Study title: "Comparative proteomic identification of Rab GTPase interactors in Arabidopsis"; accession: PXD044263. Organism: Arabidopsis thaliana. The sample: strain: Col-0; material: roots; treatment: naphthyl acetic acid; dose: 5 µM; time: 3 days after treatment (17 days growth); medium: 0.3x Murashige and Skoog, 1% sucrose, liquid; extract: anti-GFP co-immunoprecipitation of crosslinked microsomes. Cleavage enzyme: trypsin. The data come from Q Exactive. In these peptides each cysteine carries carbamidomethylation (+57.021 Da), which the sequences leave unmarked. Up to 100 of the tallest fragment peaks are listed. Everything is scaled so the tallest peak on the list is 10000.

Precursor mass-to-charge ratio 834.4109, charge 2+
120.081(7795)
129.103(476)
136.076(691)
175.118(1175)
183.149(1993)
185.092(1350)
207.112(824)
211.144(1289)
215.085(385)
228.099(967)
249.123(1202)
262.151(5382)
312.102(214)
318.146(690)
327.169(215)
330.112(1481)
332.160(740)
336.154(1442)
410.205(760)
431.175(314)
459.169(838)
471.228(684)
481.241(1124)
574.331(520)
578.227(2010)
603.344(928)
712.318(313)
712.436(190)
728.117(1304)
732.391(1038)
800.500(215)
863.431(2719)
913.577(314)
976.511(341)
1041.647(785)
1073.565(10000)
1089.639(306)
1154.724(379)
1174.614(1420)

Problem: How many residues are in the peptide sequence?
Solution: The peptide is 14 residues long.

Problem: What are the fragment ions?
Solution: y1 at 175.118, y2 at 262.151, y5 at 603.344, y6 at 732.391, y7 at 863.431, y8 at 976.511, y9 at 1073.565, y10 at 1174.614, PI-CO internal at 183.149, PI internal at 211.144, FT internal at 249.123, SFT-H2O internal at 318.146, SFT internal at 336.154, PIME internal at 471.228, F immonium at 120.081

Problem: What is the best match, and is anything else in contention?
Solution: CVSFTPIMELLDSR - 99%

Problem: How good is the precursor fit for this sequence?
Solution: Theoretical m/z = 834.4102, thus error = +0.8 ppm.

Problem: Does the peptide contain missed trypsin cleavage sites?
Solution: The peptide contains none.